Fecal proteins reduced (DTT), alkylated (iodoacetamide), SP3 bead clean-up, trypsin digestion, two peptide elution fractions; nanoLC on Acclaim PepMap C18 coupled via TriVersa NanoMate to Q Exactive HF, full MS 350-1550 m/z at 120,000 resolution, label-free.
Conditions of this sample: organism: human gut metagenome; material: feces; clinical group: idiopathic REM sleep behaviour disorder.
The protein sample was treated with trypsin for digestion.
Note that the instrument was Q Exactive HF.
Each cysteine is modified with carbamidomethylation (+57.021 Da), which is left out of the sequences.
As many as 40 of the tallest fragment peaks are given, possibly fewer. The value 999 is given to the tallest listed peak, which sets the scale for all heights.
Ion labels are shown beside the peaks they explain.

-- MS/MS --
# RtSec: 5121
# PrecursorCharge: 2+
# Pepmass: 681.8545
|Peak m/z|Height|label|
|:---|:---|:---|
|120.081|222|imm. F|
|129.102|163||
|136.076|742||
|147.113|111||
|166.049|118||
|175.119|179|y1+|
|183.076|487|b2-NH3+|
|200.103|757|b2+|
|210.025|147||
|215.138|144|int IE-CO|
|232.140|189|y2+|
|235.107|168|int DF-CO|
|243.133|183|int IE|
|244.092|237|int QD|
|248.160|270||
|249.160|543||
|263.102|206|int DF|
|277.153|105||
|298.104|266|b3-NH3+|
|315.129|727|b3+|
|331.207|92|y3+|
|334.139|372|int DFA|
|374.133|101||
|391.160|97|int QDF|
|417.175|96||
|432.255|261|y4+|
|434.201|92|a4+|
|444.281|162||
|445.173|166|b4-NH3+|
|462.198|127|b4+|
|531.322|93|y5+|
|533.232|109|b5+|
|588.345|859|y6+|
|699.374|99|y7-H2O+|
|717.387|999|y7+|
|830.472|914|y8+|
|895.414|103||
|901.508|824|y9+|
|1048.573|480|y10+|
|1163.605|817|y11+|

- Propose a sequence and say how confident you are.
  AQDFAIEGVTVGR
ID confidence: firm, 99%